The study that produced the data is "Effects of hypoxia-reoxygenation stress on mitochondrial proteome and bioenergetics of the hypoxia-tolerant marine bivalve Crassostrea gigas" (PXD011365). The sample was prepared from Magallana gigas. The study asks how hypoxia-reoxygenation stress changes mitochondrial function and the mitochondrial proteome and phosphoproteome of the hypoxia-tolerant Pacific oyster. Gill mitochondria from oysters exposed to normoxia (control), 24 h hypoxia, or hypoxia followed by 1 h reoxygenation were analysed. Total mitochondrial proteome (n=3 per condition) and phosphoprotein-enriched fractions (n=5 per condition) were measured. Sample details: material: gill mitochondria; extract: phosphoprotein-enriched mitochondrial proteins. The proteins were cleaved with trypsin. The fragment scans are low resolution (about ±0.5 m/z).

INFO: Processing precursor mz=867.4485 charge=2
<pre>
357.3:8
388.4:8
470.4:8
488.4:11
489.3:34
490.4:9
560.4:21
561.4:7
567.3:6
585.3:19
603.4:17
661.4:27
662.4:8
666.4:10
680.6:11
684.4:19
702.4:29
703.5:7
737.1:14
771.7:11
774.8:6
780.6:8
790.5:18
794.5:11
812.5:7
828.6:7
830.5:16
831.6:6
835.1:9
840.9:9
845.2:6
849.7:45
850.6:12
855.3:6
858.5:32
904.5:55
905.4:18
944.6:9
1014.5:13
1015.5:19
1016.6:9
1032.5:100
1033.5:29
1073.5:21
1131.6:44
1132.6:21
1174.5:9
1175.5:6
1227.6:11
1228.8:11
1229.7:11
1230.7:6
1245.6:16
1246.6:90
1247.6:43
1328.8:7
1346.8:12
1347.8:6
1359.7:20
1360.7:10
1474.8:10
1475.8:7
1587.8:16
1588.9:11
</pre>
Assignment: SSSLLDVQNETATQIK [secure, 99%]
Calculated monoisotopic mass: 1732.8843 Da | Precursor error: -1.1 ppm | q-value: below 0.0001 | Neutral mass: 1732.882 Da
Fragment ions:
388.4 → y3
489.3 → y4
560.4 → y5
661.4 → y6
790.5 → y7
904.5 → y8
1032.5 → y9
1131.6 → y10
1246.6 → y11
1359.7 → y12
680.6 → y12^2+
737.1 → y13^2+
780.6 → y14^2+
488.4 → b5
603.4 → b6
702.4 → b7
830.5 → b8
944.6 → b9
1073.5 → b10
1174.5 → b11
1245.6 → b12
1346.8 → b13
1474.8 → b14
1587.8 → b15
1014.5 → y9-18
1015.5 → y9-17
357.3 → b4-18
470.4 → b5-18
585.3 → b6-18
684.4 → b7-18
812.5 → b8-18
1227.6 → b12-18
1328.8 → b13-18
858.5 → precursor-18^2+
490.4 → y4 isotope
561.4 → y5 isotope
662.4 → y6 isotope
703.5 → b7 isotope
831.6 → b8 isotope
905.4 → y8 isotope
1016.6 → y9-17 isotope
1033.5 → y9 isotope
1132.6 → y10 isotope
1175.5 → b11 isotope
1247.6 → y11 isotope
1347.8 → b13 isotope
1360.7 → y12 isotope
1475.8 → b14 isotope
1588.9 → b15 isotope